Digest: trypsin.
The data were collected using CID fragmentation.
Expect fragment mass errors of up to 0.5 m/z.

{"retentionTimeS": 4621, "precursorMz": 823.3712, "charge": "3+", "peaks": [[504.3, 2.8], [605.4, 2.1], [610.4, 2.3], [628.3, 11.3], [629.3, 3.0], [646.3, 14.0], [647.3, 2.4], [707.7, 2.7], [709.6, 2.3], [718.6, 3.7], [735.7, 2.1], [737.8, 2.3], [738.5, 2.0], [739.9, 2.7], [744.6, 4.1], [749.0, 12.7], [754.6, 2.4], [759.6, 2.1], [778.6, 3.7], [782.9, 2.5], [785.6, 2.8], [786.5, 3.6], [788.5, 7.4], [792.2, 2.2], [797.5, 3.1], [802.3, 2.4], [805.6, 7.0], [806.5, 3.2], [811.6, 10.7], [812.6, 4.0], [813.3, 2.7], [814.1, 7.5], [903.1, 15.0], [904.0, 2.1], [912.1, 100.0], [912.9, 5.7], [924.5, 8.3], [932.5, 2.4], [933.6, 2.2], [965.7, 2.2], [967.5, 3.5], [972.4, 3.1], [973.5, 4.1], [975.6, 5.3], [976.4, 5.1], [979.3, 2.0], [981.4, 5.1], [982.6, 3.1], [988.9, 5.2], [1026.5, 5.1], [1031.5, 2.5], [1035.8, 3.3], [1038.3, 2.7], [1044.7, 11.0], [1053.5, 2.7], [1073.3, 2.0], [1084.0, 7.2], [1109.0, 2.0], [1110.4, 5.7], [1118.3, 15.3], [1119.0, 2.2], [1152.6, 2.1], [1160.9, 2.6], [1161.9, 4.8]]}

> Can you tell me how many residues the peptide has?
The peptide is 25 residues long.

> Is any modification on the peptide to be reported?
No, there is none to report.

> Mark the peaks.
  738.5 y6
  924.5 y8 +GE
  981.4 y9 +G
  749.0 y16 2+
  912.1 y19 2+ +PTQ
  646.3 b6
  972.4 b9 +PTQ
  1044.7 b22 2+
  1118.3 b23 2+ +F
  903.1 y19-H2O 2+
  628.3 b6-H2O
  647.3 b6 iso1

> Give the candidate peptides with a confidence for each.
* STIDTQPTQGTEGGGGGGEDELFSK (0.99)